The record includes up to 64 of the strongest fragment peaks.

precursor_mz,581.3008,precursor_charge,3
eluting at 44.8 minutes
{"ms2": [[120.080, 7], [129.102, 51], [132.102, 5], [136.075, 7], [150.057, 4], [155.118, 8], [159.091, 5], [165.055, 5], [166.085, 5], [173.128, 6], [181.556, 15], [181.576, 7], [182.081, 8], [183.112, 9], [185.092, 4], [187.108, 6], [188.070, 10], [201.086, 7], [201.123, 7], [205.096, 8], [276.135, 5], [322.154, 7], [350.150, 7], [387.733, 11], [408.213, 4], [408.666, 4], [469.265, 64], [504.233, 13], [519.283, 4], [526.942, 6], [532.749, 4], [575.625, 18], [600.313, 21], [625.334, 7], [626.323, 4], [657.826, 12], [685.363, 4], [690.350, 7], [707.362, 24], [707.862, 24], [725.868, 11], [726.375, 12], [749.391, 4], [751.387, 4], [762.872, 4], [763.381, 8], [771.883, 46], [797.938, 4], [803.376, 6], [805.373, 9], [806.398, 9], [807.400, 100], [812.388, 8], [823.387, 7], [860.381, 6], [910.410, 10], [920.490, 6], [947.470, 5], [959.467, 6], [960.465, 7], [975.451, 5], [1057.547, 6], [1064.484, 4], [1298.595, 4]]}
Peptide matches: {"KAEVDFDGRVVTRSY": 0.99}
Modifications: none
Chemical formula: C76H120N22O25
Calculated monoisotopic mass: 1740.8795 Da
Error: +0.6 ppm
Intensity explained: 54%
Backbone bonds with an ion: 9 of 14
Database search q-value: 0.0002
Protein: Proton-coupled zinc antiporter SLC30A9, mitochondrial (SLC30A9, Q6PML9)
Position in protein: 491-505
Precursor neutral mass: 1740.881 Da
Order not shown by the fragments: G8-V10, V11-S14
Assignments: 120.080 is F immonium | 136.075 is Y immonium | 173.128 is int. VT-28 | 182.081 is y1 | 183.112 is b2-17 | 201.086 is int. AE | 201.123 is int. VT | 469.265 is y8^2+ | 575.625 is precursor-17^3+ | 600.313 is y10^2+ | 625.334 is y5 | 657.826 is y11^2+ | 690.350 is b6 | 707.362 is y12^2+ | 707.862 is y12^2+ isotope | 762.872 is y13-18^2+ | 771.883 is y13^2+ | 805.373 is b7 | 807.400 is y14^2+ | 920.490 is y8-17

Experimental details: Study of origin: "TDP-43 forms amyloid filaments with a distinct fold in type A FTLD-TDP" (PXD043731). The sample was sourced from Homo sapiens. Sarkosyl-insoluble, pronase-treated TDP-43 filaments dissolved in HFIP, reduced, alkylated, chymotrypsin-digested, STAGE-tip fractionated; nanoLC C18 (HSS T3) on Orbitrap Eclipse, DDA HCD MS2. The sample was digested using chymotrypsin. Spectra were acquired by HCD fragmentation; the instrument was Orbitrap Eclipse.